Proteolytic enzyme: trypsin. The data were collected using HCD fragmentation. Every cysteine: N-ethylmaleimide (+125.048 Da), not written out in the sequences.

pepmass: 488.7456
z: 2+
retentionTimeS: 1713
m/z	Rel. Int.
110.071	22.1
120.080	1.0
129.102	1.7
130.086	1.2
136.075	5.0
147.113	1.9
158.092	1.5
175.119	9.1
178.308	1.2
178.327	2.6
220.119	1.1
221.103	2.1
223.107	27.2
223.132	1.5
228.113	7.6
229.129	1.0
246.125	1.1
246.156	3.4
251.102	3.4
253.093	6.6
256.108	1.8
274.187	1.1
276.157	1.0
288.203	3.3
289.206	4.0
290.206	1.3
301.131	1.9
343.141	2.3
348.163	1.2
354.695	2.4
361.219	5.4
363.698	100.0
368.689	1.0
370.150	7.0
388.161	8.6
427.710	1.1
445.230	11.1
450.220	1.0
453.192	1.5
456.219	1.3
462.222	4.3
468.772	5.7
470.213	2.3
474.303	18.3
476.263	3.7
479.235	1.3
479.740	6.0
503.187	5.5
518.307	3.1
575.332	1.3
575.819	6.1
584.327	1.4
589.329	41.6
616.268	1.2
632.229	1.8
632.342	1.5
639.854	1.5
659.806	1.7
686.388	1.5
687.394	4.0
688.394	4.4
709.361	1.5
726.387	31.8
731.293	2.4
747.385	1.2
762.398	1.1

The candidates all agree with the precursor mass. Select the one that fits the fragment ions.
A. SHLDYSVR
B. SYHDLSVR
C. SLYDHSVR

Answer: B, SYHDLSVR.

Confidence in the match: confident
Peak assignments:
363.698,y6++
589.329,y5+
726.387,y6+
223.107,a2+
110.071,immonium H
474.303,y4+
445.230,y7++
175.119,y1+
388.161,b3+
370.150,b3-H2O+
253.093,int(HD)
479.740,parent-H2O++
503.187,b4+
361.219,y3+
136.075,immonium Y
251.102,b2+
354.695,y6-H2O++
301.131,int(YH)
158.092,y1-NH3+
709.361,y6-NH3+
616.268,b5+
274.187,y2+